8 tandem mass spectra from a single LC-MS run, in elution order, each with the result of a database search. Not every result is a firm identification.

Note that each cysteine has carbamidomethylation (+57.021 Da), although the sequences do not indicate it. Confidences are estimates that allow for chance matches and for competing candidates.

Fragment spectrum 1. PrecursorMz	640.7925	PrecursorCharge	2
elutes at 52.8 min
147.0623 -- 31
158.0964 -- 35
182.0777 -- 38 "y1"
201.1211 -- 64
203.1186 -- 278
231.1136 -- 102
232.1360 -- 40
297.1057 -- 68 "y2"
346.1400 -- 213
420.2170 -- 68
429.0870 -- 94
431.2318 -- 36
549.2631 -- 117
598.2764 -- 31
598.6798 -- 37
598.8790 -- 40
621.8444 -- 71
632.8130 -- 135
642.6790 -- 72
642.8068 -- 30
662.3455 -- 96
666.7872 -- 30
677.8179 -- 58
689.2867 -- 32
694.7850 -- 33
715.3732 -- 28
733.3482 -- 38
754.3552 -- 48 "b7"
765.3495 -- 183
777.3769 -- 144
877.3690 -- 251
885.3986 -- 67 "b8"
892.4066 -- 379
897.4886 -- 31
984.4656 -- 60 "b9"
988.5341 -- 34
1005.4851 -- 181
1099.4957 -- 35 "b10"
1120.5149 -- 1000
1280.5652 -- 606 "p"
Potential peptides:
- VGMTHVEMVDY, 55%

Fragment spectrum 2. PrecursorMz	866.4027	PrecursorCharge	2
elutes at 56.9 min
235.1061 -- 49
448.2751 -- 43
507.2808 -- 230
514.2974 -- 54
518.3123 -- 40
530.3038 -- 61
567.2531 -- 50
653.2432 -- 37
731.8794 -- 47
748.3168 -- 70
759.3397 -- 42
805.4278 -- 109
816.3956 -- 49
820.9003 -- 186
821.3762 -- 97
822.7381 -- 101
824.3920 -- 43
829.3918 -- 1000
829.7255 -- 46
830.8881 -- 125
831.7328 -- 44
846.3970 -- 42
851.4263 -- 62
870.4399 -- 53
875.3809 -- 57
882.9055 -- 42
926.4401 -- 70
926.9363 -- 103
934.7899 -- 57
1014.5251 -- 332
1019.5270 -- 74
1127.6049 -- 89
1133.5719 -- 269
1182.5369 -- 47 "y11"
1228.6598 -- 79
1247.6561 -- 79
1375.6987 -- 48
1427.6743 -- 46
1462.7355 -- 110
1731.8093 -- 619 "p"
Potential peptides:
- SAIFMTGYQVEGTN(+0.98)GR, 50%
- SAIFMTGYQ(+0.98)VEGTNGR, 10%

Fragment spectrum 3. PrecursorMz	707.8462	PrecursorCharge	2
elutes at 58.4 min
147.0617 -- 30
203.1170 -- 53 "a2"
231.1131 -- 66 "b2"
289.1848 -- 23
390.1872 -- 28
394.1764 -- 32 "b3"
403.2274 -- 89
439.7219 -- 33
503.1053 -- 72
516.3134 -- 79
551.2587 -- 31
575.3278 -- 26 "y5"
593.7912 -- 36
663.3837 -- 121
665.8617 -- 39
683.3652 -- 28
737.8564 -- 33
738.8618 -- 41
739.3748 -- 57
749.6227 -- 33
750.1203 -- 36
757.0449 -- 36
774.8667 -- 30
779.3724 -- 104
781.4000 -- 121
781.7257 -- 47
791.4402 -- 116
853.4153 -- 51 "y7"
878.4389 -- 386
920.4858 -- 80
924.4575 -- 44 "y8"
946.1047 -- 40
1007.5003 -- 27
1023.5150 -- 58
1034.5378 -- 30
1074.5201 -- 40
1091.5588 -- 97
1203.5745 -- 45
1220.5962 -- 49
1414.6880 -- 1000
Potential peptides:
- VMYPADYGFVPR, 75%

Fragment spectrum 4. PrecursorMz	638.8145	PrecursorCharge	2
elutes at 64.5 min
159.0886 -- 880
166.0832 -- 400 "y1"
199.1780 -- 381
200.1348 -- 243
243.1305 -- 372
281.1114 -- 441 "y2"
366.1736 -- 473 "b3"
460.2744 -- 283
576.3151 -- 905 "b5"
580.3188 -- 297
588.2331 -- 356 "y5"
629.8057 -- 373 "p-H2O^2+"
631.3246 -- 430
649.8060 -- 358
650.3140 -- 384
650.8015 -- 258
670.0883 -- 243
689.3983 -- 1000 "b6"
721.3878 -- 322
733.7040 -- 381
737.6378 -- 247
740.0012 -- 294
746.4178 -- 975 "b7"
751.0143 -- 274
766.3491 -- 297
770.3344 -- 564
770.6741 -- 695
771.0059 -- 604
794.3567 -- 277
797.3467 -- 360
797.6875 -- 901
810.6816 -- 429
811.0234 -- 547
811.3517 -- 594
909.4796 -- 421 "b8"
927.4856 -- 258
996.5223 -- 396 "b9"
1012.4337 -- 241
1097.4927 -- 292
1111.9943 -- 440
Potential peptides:
- HIDPILGYSDF, 99%
Modified residues: none; Formula: C60H85N13O18; Backbone bonds with an ion: 7 of 10; Protein: Succinate--CoA ligase [ADP-forming] subunit beta (sucC, A0A1N5VES4)

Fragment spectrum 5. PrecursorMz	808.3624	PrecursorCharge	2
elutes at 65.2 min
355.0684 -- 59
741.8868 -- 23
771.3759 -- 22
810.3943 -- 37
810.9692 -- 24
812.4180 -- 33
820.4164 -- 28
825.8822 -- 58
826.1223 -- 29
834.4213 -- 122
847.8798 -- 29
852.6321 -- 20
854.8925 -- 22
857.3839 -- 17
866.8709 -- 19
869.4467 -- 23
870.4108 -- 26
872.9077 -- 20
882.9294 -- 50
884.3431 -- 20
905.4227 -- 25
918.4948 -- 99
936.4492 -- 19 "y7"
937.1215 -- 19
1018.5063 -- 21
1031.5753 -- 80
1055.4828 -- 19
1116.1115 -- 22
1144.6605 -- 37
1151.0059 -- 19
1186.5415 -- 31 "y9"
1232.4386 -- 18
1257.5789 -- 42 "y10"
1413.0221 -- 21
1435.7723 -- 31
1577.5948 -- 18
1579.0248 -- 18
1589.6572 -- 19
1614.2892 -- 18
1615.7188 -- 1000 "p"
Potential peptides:
- DGSVASYFSDHFQR, 55%

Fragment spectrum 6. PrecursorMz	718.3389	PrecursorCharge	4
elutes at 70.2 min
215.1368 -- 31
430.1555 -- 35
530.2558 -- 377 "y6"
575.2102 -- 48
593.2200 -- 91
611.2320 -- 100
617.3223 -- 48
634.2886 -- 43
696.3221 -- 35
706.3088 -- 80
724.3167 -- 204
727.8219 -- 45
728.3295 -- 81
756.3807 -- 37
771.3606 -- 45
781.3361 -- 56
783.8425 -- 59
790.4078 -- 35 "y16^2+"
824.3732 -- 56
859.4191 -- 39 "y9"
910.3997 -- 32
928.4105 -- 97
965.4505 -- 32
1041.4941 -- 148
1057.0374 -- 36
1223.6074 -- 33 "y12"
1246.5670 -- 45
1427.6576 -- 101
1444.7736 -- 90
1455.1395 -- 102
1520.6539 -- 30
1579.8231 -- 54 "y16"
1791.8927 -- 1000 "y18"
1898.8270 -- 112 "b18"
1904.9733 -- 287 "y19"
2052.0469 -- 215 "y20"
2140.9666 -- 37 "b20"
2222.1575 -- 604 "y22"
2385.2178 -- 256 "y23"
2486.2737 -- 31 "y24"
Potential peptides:
- SGDSTYLGFIPDGSLVHNIETVPGDGGK and a potassium ion in place of a proton (+37.956 Da), position not fixed by the fragments, 40%

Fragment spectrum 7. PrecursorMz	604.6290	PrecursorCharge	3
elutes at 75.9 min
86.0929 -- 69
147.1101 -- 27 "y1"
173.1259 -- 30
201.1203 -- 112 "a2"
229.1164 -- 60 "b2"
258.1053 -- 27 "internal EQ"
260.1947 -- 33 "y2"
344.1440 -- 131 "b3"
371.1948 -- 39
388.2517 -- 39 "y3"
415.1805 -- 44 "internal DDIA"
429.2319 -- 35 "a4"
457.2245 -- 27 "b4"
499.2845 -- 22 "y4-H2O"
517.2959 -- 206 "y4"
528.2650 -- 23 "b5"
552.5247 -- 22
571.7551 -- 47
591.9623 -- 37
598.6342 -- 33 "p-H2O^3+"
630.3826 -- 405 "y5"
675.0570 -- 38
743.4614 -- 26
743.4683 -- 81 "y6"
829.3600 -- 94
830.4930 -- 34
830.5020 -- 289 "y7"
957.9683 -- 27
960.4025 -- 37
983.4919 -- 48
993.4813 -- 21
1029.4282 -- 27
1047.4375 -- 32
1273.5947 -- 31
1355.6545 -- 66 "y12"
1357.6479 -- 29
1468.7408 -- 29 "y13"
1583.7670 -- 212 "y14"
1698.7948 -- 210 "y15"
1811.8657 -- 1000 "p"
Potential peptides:
- LDDIAEDGMSLIEQIK with a sodium ion in place of a proton (+21.982 Da); the site is not settled, 90%

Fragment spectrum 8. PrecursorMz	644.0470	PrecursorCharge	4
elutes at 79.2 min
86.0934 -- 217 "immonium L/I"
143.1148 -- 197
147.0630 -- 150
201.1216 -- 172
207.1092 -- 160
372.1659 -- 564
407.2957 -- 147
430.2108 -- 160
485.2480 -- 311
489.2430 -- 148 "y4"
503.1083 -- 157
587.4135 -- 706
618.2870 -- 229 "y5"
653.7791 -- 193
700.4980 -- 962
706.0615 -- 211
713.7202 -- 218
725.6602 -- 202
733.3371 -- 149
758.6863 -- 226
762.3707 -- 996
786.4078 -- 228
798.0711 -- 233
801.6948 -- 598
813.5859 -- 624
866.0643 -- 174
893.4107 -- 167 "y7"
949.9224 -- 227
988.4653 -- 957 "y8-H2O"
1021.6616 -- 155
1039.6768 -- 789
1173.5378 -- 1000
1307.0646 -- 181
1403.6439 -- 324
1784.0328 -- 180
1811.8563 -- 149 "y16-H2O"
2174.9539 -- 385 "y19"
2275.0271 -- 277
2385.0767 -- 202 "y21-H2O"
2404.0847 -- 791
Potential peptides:
- GLEVTDEVADSINSVIFQEAENR with a calcium ion in place of two protons (+37.947 Da); the site is not settled, 40%

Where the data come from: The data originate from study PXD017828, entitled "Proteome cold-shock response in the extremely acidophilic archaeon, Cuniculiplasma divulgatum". The sample comes from Cuniculiplasma divulgatum. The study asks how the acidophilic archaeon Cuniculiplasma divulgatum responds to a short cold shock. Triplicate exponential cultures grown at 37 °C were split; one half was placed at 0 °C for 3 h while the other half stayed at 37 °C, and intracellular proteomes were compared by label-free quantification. Recorded for this sample: strain: S5 (JCM 30642T); material: cells; medium: modified DSMZ medium 88. Proteins were proteolysed with trypsin.